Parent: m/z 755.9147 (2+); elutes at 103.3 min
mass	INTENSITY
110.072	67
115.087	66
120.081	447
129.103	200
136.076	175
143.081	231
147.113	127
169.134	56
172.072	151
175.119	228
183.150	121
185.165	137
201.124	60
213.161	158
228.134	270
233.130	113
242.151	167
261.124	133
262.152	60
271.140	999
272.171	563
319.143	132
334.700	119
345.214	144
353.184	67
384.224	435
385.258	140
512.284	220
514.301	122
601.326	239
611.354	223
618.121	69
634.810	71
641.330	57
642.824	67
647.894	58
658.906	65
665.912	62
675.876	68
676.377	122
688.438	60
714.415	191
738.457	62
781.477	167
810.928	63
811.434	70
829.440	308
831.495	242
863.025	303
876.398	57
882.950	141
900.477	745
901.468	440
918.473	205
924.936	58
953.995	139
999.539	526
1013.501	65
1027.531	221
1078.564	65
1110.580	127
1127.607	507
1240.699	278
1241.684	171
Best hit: [Carbamyl]-VQIQVADLSEIPR
Probability: 0.99
Monoisotopic mass: 1509.8151 Da | Mass error: -0.2 ppm | Explained intensity: 56% | From protein: Histone-lysine N-methyltransferase NSD3 (NSD3, Q9BZ95) | Residues: 1085-1097 | Precursor neutral mass: 1509.815 Da
Assignments:
mz,ion
115.087,a(1)
143.081,b(1)
175.119,y(1)
201.124,LS internal
228.134,QV internal
242.151,QI internal
271.140,b(2)
272.171,y(2)
384.224,b(3)
385.258,y(3)
512.284,b(4)
514.301,y(4)
601.326,y(5)
611.354,b(5)
675.876,y(12)-H2O 2+
714.415,y(6)
811.434,y(7)-H2O
829.440,y(7)
900.477,y(8)
999.539,y(9)
1110.580,y(10)-NH3
1127.607,y(10)
1240.699,y(11)

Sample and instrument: Derived from Homo sapiens. Digestion protease: trypsin. Fragmentation used: HCD.